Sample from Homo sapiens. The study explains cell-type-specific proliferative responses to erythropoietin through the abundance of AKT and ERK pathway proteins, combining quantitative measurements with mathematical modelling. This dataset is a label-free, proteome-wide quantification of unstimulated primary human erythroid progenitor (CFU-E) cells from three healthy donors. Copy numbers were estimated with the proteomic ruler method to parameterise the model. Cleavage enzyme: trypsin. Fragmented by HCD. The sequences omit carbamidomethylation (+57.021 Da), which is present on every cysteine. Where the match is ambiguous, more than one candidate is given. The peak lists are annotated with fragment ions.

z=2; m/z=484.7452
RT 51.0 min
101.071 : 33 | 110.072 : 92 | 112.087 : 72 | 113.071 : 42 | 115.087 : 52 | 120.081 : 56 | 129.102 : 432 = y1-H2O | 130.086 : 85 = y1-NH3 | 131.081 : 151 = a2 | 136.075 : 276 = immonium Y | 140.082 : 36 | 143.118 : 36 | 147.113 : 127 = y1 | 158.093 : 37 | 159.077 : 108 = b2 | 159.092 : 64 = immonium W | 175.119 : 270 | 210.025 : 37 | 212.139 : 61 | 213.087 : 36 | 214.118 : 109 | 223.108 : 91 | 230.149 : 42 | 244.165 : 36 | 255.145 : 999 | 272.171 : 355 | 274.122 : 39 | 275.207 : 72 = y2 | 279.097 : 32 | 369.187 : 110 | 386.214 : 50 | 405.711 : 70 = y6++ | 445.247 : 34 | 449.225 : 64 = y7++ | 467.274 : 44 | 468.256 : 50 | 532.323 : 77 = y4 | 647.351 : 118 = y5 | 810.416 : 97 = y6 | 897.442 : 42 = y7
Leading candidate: ASYDAWKK, confident
Modifications: none | Formula: C45H65N11O13 | Matched intensity: 38% | Protein's organism: Homo sapiens